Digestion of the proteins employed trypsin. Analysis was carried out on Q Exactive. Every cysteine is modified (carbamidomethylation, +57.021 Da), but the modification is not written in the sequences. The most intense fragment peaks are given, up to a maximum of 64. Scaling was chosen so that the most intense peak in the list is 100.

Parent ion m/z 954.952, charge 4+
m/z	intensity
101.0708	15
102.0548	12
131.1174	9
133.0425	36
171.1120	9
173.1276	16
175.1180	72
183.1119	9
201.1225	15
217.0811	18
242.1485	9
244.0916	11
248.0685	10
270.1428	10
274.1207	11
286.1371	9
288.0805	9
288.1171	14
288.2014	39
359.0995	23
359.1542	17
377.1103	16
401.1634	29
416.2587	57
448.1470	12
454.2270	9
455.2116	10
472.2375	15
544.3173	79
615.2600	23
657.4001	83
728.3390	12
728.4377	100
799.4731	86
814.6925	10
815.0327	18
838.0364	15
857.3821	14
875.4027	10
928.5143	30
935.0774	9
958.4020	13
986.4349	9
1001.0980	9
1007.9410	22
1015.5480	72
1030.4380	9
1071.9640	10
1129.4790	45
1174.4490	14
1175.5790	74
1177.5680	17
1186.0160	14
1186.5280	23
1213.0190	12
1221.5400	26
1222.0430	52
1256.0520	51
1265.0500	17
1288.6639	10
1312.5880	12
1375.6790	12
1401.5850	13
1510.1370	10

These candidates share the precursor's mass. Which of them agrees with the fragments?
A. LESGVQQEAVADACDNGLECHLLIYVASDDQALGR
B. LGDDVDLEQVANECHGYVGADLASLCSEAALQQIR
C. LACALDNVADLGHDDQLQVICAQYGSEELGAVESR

LGDDVDLEQVANECHGYVGADLASLCSEAALQQIR, candidate B.

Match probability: 99%
Identified fragments: 175.12 y1, 288.20 y2, 416.26 y3, 544.32 y4, 657.40 y5, 728.44 y6, 799.47 y7, 928.51 y8, 1015.55 y9, 1175.58 y10, 1288.66 y11, 1375.68 y12, 171.11 b2, 286.14 b3, 401.16 b4, 615.26 b6, 728.34 b7, 857.38 b8, 958.40 b17^2, 1007.94 b18^2, 1071.96 b20^2, 1129.48 b21^2, 1186.02 b22^2, 1221.54 b23^2, 1265.05 b24^2, 1213.02 b23-17^2, 1256.05 b24-18^2, 1312.59 b25-18^2, 173.13 internal-SL-28, 183.11 internal-SL-18, 201.12 internal-SL, 217.08 internal-SE, 242.15 internal-LQ, 244.09 internal-NE, 248.07 internal-CS, 274.12 internal-LC, 288.08 internal-GDD, 288.12 internal-SEA, 359.10 internal-CSE-18, 359.15 internal-SEAA, 377.11 internal-CSE, 448.15 internal-CSEA, 101.07 Q immonium, 102.05 E immonium, 133.04 C(cam) immonium, 1186.53 b22^2 isotope, 1222.04 b23^2 isotope